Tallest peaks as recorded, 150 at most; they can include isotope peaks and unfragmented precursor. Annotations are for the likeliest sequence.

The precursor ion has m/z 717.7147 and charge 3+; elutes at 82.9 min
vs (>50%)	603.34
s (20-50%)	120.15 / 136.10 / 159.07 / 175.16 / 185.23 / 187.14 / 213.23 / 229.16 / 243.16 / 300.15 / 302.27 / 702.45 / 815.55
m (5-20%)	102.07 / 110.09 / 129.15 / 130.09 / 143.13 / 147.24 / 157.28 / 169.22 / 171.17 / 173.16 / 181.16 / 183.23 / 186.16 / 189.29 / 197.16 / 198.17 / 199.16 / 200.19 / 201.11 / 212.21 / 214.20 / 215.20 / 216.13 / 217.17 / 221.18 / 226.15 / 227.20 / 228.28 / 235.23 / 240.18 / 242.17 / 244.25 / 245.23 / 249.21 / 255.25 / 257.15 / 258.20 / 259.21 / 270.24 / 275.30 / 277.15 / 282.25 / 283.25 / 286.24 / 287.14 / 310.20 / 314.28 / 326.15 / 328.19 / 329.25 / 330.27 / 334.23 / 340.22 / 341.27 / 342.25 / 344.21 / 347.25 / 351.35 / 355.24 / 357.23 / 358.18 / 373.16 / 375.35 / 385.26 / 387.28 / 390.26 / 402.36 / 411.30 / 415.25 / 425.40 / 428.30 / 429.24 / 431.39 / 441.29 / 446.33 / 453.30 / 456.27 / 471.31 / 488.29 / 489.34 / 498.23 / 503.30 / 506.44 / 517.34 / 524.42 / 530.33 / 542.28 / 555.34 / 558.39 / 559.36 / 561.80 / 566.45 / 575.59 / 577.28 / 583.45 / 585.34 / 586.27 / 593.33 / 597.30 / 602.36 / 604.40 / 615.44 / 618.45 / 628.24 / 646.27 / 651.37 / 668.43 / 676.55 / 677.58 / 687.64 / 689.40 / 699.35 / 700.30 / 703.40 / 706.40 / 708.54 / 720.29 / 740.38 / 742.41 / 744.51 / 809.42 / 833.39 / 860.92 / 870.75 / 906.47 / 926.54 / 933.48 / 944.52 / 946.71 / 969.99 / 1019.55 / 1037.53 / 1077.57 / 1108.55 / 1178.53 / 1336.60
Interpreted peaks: y1 +R 175.16, y3 +VT 375.35, y6 +VPM 702.45, y7 +L 815.55, y8 +E 944.52, y13++ 706.40, b2 +DA 187.14, b3 +L 300.15, b7 740.38, b11 1108.55, y2-NH3 259.21, y3-H2O 357.23, y4-H2O 488.29, y4-NH3 489.34, a2 159.07, a8 809.42, b6-H2O or y5-H2O 585.34, y5 or b6 603.34, y17++ or y8-H2O 926.54, imm. H 110.09, y6 13C 703.40
Putative peptide: DALMATHPGLTVELVPMVTR [99%]
Error: -0.2 ppm; Order taken from the database: D1-A2, M4-H7, P8-T11, V15-M17, V18-T19

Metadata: The sample was taken from Salmonella phage SPN3US. The sample: material: cells; medium: M9CA medium with glucose. The digestion used trypsin. Instrument = Orbitrap Fusion Lumos. The fragment scans are low resolution (about ±0.5 m/z).